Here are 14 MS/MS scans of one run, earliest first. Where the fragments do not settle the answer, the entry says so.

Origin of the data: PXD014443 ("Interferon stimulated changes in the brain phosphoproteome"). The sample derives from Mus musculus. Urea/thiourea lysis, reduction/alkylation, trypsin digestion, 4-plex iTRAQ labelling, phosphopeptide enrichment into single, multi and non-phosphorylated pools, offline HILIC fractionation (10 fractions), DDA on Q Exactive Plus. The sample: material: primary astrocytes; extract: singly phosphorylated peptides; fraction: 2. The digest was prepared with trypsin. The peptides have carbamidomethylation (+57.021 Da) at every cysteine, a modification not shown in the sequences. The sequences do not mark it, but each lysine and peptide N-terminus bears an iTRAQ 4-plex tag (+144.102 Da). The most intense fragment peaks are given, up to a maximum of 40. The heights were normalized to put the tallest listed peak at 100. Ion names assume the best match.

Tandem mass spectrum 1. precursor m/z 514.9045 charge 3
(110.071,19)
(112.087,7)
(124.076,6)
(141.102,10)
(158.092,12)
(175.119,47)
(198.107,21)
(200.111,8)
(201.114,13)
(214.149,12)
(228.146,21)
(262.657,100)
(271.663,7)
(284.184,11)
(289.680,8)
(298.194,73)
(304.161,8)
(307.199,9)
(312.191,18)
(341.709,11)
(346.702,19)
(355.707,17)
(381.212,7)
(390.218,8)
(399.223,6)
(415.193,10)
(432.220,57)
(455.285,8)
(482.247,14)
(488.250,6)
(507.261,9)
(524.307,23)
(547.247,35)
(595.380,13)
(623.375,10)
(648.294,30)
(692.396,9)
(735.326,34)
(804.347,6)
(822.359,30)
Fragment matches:
112.09 → imm. R-NH3
158.09 → y1-NH3
175.12 → y1
228.15 → b3²⁺
262.66 → b4-H3PO4²⁺
304.16 → y2
312.19 → b5-H3PO4²⁺
355.71 → b6-H3PO4²⁺
399.22 → b7-H3PO4²⁺
415.19 → y3-NH3
432.22 → y3
455.29 → b3
482.25 → precursor-H3PO4³⁺
507.26 → b9-H3PO4²⁺
524.31 → b4-H3PO4
547.25 → y4
623.38 → b5-H3PO4
648.29 → y5
735.33 → y6
804.35 → y7-H2O
822.36 → y7
Match: RPGS[+79.9663]VSSTDQER
Confidence in the match: 99%
Not ruled out: none in contention
Elemental formula: C55[13C]3H100N20[15N]O26P; Intensity explained: 65%; Organism: Mus musculus; Precursor neutral mass: 1541.692 Da

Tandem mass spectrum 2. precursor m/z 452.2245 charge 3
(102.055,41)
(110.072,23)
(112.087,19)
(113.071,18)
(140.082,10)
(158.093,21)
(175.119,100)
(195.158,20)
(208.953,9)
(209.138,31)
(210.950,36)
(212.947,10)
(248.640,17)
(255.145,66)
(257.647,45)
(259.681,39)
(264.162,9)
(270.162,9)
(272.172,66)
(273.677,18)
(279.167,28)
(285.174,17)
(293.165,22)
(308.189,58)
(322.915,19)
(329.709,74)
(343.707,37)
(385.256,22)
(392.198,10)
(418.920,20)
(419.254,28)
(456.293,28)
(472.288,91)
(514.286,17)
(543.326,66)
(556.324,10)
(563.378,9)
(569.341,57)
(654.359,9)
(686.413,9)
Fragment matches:
102.06 → imm. E
112.09 → imm. R-NH3
158.09 → y1-NH3
175.12 → y1
255.15 → y2-NH3
257.65 → b4-H3PO4²⁺
272.17 → y2
293.17 → b5-H3PO4²⁺
385.26 → y3
456.29 → y4
514.29 → b4-H3PO4
543.33 → y5
654.36 → y6-H2O
Match: RGSS[+79.9663]AESALPR
Confidence in the match: 70%
Not ruled out: RGS[+79.9663]SAESALPR (prob. 25%)
Positional isomers that this scan does not fully resolve.
Organism: Mus musculus; Precursor neutral mass: 1353.652 Da

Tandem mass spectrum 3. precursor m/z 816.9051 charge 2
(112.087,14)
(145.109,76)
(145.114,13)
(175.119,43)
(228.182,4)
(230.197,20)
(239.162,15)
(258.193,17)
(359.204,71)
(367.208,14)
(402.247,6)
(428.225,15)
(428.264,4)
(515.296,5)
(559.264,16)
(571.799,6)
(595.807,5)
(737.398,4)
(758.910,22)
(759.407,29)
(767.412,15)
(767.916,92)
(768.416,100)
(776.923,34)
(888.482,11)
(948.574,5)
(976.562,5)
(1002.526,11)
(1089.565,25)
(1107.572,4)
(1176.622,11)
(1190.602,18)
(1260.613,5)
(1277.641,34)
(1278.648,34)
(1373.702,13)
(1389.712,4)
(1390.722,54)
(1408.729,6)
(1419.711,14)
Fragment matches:
112.09 → imm. R-NH3
145.11 → intact tag
175.12 → y1
230.20 → a1
258.19 → b1
359.20 → y3
428.23 → y4-H3PO4
428.26 → b3-H2O
515.30 → b4-H2O
559.26 → y5-H3PO4
595.81 → y10-H3PO4²⁺
767.92 → precursor-H3PO4²⁺
768.42 → precursor-H3PO4²⁺ M+1
888.48 → y7-H3PO4
948.57 → a7
976.56 → b7
1002.53 → y8-H3PO4
1089.57 → y9-H3PO4
1176.62 → b9-H3PO4
1190.60 → y10-H3PO4
1277.64 → y11-H3PO4
1278.65 → y11-H3PO4 M+1
Match: LSTSNGKMS[+79.9663]PSR
Confidence in the match: 99%
Not ruled out: none in contention
Elemental formula: C58[13C]6H114N19[15N]2O24PS; Intensity explained: 71%; Organism: Mus musculus; Precursor neutral mass: 1631.796 Da

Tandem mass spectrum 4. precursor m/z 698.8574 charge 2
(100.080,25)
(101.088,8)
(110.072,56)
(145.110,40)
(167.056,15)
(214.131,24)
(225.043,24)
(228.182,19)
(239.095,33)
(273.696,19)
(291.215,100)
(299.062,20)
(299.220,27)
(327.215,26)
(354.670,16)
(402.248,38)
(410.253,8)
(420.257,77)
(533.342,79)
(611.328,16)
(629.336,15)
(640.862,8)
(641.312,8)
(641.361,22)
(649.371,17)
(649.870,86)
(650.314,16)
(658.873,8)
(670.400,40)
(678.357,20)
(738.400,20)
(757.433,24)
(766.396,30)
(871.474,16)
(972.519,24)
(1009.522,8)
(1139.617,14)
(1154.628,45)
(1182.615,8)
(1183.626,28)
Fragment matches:
110.07 → imm. H
145.11 → intact tag
291.22 → y1
327.22 → b2-H3PO4
402.25 → y2-H2O
420.26 → y2
533.34 → y3
629.34 → b5-H3PO4
649.87 → precursor-H3PO4²⁺
670.40 → y4
757.43 → y5
766.40 → b6-H3PO4
871.47 → y6
972.52 → y7
Match: S[+79.9663]LTNSHLEK
Confidence in the match: 99%
Not ruled out: none in contention
Elemental formula: C51[13C]6H98N15[15N]2O21P; Intensity explained: 58%; Organism: Mus musculus; Precursor neutral mass: 1395.700 Da

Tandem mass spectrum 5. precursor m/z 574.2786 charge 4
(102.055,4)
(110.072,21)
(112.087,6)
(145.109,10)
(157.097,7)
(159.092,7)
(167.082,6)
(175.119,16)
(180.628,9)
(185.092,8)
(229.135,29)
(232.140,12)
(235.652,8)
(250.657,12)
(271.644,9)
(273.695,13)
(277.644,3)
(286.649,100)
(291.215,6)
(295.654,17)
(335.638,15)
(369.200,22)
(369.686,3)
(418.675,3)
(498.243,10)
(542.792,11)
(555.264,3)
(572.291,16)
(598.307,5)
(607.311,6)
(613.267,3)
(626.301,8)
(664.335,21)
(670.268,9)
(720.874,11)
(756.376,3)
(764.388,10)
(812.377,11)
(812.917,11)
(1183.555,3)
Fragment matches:
102.06 → imm. E
110.07 → imm. H
112.09 → imm. R-NH3
145.11 → intact tag
157.10 → internal-PS-CO
159.09 → imm. W
167.08 → internal-PS-H2O
175.12 → y1
185.09 → internal-PS
229.14 → b3-H3PO4²⁺
232.14 → y2
286.65 → b4-H3PO4²⁺
335.64 → b4²⁺
369.20 → y3
418.68 → b6-H2O²⁺
498.24 → y4
542.79 → y7²⁺
572.29 → b4-H3PO4
598.31 → y8-H2O²⁺
607.31 → y8²⁺
626.30 → y5
664.34 → y9²⁺
670.27 → b4
720.87 → y10²⁺
756.38 → b6-H3PO4
764.39 → y11²⁺
812.38 → y6
812.92 → y12²⁺
Match: RS[+79.9663]SDPSLNEKWQEHGR
Confidence in the match: 50%
Not ruled out: RSS[+79.9663]DPSLNEKWQEHGR (prob. 45%)
Positional isomers that this scan does not fully resolve.
Organism: Mus musculus; Precursor neutral mass: 2293.085 Da

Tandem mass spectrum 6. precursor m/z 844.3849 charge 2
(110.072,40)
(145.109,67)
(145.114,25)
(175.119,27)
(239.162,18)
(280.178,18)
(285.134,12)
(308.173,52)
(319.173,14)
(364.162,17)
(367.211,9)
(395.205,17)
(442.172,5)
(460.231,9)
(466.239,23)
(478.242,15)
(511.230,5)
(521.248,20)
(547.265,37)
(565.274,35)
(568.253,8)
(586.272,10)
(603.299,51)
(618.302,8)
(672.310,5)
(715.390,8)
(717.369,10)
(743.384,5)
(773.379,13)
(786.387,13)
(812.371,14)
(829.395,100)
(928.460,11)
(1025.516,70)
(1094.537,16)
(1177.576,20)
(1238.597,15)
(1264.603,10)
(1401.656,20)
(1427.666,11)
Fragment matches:
110.07 → imm. H
145.11 → intact tag
175.12 → y1
280.18 → a1
285.13 → internal-HF
308.17 → b1
319.17 → y3
364.16 → internal-PEH
367.21 → a2
395.21 → b2
466.24 → y4
478.24 → b3-H2O
511.23 → internal-PEHF
565.27 → b4-H3PO4
568.25 → internal-PEHFG
586.27 → y5-NH3
603.30 → y5
812.37 → y7-NH3
829.40 → y7
928.46 → y8
1025.52 → y9
1094.54 → y10-H3PO4
Match: YSTS[+79.9663]PVPEHFGSR
Confidence in the match: 98%
Not ruled out: none in contention
Elemental formula: C69[13C]3H107N19[15N]O25P; Intensity explained: 72%; Organism: Mus musculus; Precursor neutral mass: 1686.755 Da

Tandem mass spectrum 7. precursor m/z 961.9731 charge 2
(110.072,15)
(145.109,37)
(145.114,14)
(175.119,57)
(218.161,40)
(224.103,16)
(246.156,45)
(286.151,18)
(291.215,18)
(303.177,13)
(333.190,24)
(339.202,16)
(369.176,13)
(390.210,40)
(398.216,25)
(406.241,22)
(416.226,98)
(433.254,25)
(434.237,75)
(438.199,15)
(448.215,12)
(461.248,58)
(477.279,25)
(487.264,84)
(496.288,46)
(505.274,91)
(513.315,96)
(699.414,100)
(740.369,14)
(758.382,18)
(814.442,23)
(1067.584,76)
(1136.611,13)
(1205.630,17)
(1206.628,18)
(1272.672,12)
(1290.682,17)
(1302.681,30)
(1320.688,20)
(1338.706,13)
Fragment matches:
145.11 → intact tag
175.12 → y1
218.16 → a1
246.16 → b1
286.15 → y2-NH3
303.18 → y2
333.19 → b2
339.20 → internal-PLQ
369.18 → internal-PGVD
406.24 → a3
416.23 → b3-H2O
434.24 → b3
477.28 → a4
487.26 → b4-H2O
496.29 → y4-NH3
505.27 → b4
513.32 → y4
699.41 → y6
758.38 → b7-H3PO4
814.44 → y7
1067.58 → y10
1136.61 → y11-H3PO4
1320.69 → y13-H3PO4
Match: TSTAPSS[+79.9663]PGVDSVPLQR
Confidence in the match: 90%
Not ruled out: TSTAPS[+79.9663]SPGVDSVPLQR (prob. 10%)
Positional isomers that this scan does not fully resolve.
Elemental formula: C75[13C]3H132N22[15N]O31P; Intensity explained: 75%; Organism: Mus musculus; Precursor neutral mass: 1921.932 Da

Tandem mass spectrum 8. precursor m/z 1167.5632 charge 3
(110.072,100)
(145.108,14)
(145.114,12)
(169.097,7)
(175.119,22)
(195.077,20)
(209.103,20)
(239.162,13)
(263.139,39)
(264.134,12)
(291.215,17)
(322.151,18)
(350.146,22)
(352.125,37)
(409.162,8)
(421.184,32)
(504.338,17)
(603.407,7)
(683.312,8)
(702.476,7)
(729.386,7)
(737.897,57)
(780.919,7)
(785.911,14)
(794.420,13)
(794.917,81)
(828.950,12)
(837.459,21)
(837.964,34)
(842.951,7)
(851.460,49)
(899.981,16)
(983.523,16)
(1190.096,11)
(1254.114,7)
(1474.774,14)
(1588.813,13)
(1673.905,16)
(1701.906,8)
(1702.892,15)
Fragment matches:
110.07 → imm. H
145.11 → intact tag
169.10 → internal-AP
209.10 → internal-HA
263.14 → y2
350.15 → internal-PDH
421.18 → internal-PDHA
504.34 → b2
603.41 → b3
683.31 → y6
702.48 → b4
729.39 → b12-NH3²⁺
737.90 → b12²⁺
785.91 → b13-H2O²⁺
794.92 → b13²⁺
842.95 → b14-NH3²⁺
851.46 → b14²⁺
899.98 → b15²⁺
1474.77 → b12
1588.81 → b13
1701.91 → b14
Match: SKVVGGRENGSDNLPPS[+79.9663]PGSGDQTLPDHAPF
Confidence in the match: 50%
Not ruled out: SKVVGGRENGSDNLPPSPGS[+79.9663]GDQTLPDHAPF (prob. 25%); SKVVGGRENGSDNLPPSPGSGDQT[+79.9663]LPDHAPF (prob. 15%)
Positional isomers that this scan does not fully resolve.
Organism: Mus musculus; Precursor neutral mass: 3499.668 Da

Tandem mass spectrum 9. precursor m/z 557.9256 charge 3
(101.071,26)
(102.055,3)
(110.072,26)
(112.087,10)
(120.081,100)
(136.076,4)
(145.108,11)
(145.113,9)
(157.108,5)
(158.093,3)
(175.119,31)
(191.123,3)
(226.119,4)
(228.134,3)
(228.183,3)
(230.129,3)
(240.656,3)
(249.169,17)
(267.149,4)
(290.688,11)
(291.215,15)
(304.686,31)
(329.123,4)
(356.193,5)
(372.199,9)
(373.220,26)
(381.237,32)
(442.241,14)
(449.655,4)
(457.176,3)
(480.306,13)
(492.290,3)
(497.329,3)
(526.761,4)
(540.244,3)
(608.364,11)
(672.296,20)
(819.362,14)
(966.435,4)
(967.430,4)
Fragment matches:
101.07 → imm. Q
110.07 → imm. H
112.09 → imm. R-NH3
120.08 → imm. F
145.11 → intact tag
157.11 → y1-H2O
158.09 → y1-NH3
175.12 → y1
191.12 → b2²⁺
228.13 → internal-VQ
240.66 → b3²⁺
304.69 → b4²⁺
356.19 → y3-NH3
373.22 → y3
381.24 → b2
442.24 → y4-H3PO4
480.31 → b3
608.36 → b4
672.30 → y6-H3PO4
819.36 → y7-H3PO4
966.44 → y8-H3PO4
Match: VHVQFFDDS[+79.9663]PTR
Confidence in the match: 99%
Not ruled out: none in contention
Elemental formula: C69[13C]3H107N19[15N]O24P; Intensity explained: 78%; Organism: Mus musculus; Precursor neutral mass: 1670.755 Da

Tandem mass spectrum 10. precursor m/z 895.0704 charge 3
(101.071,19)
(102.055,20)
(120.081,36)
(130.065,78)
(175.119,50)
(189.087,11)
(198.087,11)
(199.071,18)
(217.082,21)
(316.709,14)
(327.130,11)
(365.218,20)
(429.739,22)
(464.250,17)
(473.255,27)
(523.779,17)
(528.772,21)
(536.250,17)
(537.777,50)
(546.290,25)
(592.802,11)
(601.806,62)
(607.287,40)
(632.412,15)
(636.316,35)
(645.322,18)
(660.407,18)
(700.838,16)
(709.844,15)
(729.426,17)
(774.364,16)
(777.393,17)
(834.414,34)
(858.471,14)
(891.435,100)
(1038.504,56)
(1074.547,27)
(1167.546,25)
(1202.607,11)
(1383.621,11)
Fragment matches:
101.07 → imm. Q
102.06 → imm. E
120.08 → imm. F
175.12 → y1
189.09 → internal-ES-CO
199.07 → internal-ES-H2O
217.08 → internal-ES
365.22 → b4-H3PO4²⁺
429.74 → b5-H3PO4²⁺
473.26 → b6-H3PO4²⁺
536.25 → y4
537.78 → b7-H3PO4²⁺
601.81 → b8-H3PO4²⁺
607.29 → y5
632.41 → a3
645.32 → b9-H3PO4²⁺
660.41 → b3
709.84 → b10-H3PO4²⁺
729.43 → b4-H3PO4
774.36 → b11-H3PO4²⁺
777.39 → y7
834.41 → y8
858.47 → b5-H3PO4
891.44 → y9
1038.50 → y10
1074.55 → b7-H3PO4
1167.55 → y11
1202.61 → b8-H3PO4
1383.62 → y13
Match: KGWS[+79.9663]ESEQSEEFGGGIATMER
Confidence in the match: 98%
Not ruled out: none in contention
Elemental formula: C105[13C]6H172N29[15N]2O42PS; Intensity explained: 76%; Organism: Mus musculus; Precursor neutral mass: 2682.189 Da

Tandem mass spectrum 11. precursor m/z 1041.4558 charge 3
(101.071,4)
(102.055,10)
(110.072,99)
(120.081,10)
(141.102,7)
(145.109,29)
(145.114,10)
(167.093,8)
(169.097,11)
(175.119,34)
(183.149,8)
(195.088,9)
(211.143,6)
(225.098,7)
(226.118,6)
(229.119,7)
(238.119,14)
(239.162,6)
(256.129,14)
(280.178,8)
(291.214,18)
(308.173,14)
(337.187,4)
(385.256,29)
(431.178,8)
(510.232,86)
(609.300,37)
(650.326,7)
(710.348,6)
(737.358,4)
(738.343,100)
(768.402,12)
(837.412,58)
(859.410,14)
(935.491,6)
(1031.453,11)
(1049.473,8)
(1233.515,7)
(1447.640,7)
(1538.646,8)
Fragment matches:
102.06 → imm. E
110.07 → imm. H
120.08 → imm. F
141.10 → internal-PA-CO
145.11 → intact tag
167.09 → internal-GH-CO
169.10 → internal-PA
175.12 → y1
183.15 → internal-PL-CO
195.09 → internal-GH
211.14 → internal-PL
225.10 → internal-HS
229.12 → internal-VE
238.12 → internal-PAS-H2O
256.13 → internal-PAS
280.18 → a1
308.17 → b1
385.26 → y3
431.18 → internal-SDVE
510.23 → b3
609.30 → b4
710.35 → a5
738.34 → b5
837.41 → b6
859.41 → y8-H3PO4
1031.45 → y10-H3PO4
1233.52 → y12-H3PO4
1538.65 → y15-H3PO4
Match: YSDVEVPASVTGHSFASDGDSGTCS[+79.9663]PLR
Confidence in the match: 65%
Not ruled out: YSDVEVPASVTGHSFASDGDS[+79.9663]GTCSPLR (prob. 15%); YSDVEVPASVTGHSFASDGDSGT[+79.9663]CSPLR (prob. 10%)
Positional isomers that this scan does not fully resolve.
Organism: Mus musculus; Precursor neutral mass: 3121.346 Da

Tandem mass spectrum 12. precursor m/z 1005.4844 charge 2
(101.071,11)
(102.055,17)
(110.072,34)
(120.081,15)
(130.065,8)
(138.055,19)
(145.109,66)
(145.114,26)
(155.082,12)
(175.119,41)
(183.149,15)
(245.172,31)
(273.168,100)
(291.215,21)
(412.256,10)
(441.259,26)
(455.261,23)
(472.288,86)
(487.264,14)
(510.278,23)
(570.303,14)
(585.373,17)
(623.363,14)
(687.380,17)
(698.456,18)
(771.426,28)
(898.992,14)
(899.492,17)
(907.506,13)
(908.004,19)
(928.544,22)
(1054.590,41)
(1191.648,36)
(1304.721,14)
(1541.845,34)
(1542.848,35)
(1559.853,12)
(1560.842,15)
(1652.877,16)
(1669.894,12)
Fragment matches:
101.07 → imm. Q
102.06 → imm. E
110.07 → imm. H
145.11 → intact tag
175.12 → y1
245.17 → a1
273.17 → b1
441.26 → b3
455.26 → y4-NH3
472.29 → y4
510.28 → b4-H3PO4
585.37 → y5
623.36 → b5-H3PO4
698.46 → y6
928.54 → y8
1054.59 → y10-H3PO4
1191.65 → y11-H3PO4
1304.72 → y12-H3PO4
Match: QPAS[+79.9663]LHGS[+79.9663]TELLPLSR
Confidence in the match: 95%
Not ruled out: none in contention
Elemental formula: C78[13C]3H138N23[15N]O31P2; Intensity explained: 61%; Organism: Mus musculus; Precursor neutral mass: 2008.954 Da

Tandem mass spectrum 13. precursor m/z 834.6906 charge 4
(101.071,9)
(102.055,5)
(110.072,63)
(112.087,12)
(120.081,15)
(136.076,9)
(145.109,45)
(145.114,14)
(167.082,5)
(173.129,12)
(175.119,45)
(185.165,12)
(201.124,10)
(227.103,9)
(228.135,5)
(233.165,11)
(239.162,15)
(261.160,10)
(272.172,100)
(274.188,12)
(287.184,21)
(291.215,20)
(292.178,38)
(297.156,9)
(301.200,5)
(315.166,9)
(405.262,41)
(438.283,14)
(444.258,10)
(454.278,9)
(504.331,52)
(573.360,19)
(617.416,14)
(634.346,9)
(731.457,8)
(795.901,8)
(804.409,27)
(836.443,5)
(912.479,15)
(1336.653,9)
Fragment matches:
101.07 → imm. Q
102.06 → imm. E
112.09 → imm. R-NH3
120.08 → imm. F
145.11 → intact tag
173.13 → internal-SL-CO
175.12 → y1
201.12 → internal-SL
227.10 → internal-PE
228.14 → internal-LN
272.17 → y2
292.18 → b1
297.16 → internal-LNS-H2O
315.17 → internal-LNS
405.26 → b2
454.28 → y4-H3PO4
504.33 → b3
617.42 → b4
731.46 → b5
804.41 → y15-H3PO4²⁺
Match: FIVLNSLNQNAKPEGSEQAELGRLS[+79.9663]PR
Confidence in the match: 85%
Not ruled out: none in contention
Elemental formula: C136[13C]6H236N41[15N]2O47P; Intensity explained: 62%; Organism: Mus musculus; Precursor neutral mass: 3334.733 Da

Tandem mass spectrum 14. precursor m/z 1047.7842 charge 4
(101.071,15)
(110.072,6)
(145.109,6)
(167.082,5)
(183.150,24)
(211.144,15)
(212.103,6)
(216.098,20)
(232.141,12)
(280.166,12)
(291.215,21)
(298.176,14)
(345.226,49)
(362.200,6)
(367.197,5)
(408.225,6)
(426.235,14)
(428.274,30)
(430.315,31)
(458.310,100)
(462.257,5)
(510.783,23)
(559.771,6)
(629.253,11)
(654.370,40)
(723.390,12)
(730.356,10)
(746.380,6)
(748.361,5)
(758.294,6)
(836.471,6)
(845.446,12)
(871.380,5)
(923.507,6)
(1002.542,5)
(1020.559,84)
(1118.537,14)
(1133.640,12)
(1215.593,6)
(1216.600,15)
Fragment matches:
101.07 → imm. Q
110.07 → imm. H
145.11 → intact tag
183.15 → internal-LP-CO
211.14 → internal-LP
212.10 → internal-PN
216.10 → internal-SQ
232.14 → b1
280.17 → internal-PLS-H2O
291.22 → y1
298.18 → internal-PLS
345.23 → b2
362.20 → y5-H3PO4²⁺
426.24 → internal-QPLS
428.27 → y2
430.32 → a3
458.31 → b3
462.26 → y7-H3PO4²⁺
510.78 → y8-H3PO4²⁺
559.77 → y8²⁺
629.25 → internal-PNSSQD
654.37 → y4
723.39 → y5-H3PO4
836.47 → y6-H3PO4
923.51 → y7-H3PO4
1020.56 → y8-H3PO4
1118.54 → y8
1133.64 → y9-H3PO4
1215.59 → b10
Match: SLLPNSSQDELMEVEKSEQPLSQVLPSLS[+79.9663]PEHK
Confidence in the match: 90%
Not ruled out: none in contention
Elemental formula: C170[13C]9H296N44[15N]3O63PS; Intensity explained: 88%; Organism: Mus musculus; Precursor neutral mass: 4187.108 Da